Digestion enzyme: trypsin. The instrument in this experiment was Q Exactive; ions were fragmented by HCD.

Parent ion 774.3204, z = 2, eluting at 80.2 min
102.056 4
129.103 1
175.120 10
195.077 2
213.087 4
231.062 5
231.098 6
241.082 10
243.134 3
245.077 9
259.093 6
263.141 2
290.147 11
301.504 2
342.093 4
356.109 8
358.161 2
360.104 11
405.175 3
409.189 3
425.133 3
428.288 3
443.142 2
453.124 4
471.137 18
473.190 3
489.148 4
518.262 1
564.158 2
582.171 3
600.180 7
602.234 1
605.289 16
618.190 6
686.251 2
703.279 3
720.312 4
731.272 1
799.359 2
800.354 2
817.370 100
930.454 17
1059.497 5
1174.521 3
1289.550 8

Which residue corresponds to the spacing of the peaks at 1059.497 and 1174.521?
The peaks are 115.024 apart, matching aspartate (D) with residue mass 115.027.

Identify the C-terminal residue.
Arginine [R].

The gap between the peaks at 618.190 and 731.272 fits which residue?
Gap: 113.082 | Match: leucine or isoleucine (L/I) | Residue mass: 113.084

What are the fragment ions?
175.12 [y1 +R], 290.15 [y2 +D], 405.18 [y3 +D], 518.26 [y4 +I], 605.29 [y5 +S], 720.31 [y6 +D], 817.37 [y7 +P], 409.19 [y7^2], 930.45 [y8 +L], 1059.50 [y9 +E], 1174.52 [y10 +D], 1289.55 [y11 +D], 259.09 [b2 +EE], 489.15 [b4 +DD], 618.19 [b5 +E], 731.27 [b6 +L], 799.36 [y7-18], 241.08 [b2-18], 356.11 [b3-18], 471.14 [b4-18], 600.18 [b5-18], 102.06 [a1], 231.10 [a2], 703.28 [a6], 213.09 [internal PD], 231.06 [internal DD], 243.13 [internal EL], 245.08 [internal ED], 342.09 [internal EDD-18], 358.16 [internal DEL], 360.10 [internal EDD], 473.19 [internal DDEL]

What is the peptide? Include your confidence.
EEDDELPDSIDDR
Estimated confidence: 99%
Other candidates: n/a

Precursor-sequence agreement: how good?
Expected m/z 774.3208; deviation -0.5 ppm.

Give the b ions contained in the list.
b2, b4, b5 and b6.

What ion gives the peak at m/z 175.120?
For m/z 175.120, the assignment is y1: the last residue (R), charge 1+.